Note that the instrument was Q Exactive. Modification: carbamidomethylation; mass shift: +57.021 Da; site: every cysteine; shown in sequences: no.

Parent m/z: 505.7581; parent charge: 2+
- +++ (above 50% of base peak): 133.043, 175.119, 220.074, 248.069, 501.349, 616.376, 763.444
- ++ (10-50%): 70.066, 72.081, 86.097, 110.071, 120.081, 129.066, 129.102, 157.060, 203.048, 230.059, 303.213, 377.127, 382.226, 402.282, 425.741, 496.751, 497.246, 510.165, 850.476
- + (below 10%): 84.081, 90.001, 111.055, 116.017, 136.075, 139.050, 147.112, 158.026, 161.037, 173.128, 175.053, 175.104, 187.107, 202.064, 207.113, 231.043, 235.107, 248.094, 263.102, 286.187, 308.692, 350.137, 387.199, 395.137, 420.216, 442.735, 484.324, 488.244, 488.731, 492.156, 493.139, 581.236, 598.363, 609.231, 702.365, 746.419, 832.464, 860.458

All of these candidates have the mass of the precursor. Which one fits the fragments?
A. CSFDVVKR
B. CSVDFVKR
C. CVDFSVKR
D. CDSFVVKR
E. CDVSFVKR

Answer: A
b and y ions with a match: 14 for A, 9 for B, 6 for C, 8 for D and 6 for E.

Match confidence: very strong
What each peak is:
175.119: y1
303.213: y2
402.282: y3
501.349: y4
616.376: y5
308.692: y5^2+
763.444: y6
382.226: y6^2+
850.476: y7
425.741: y7^2+
248.069: b2
395.137: b3
510.165: b4
609.231: b5
286.187: y2-NH3
484.324: y4-NH3
598.363: y5-H2O
746.419: y6-NH3
832.464: y7-H2O
230.059: b2-H2O
377.127: b3-H2O
492.156: b4-H2O
133.043: a1
220.074: a2
581.236: a5
496.751: precursor-H2O^2+
497.246: precursor-NH3^2+
207.113: int(SF-CO)
235.107: int(SF)
263.102: int(FD)
350.137: int(SFD)
72.081: imm(V)
84.081: imm(K-NH3)
120.081: imm(F)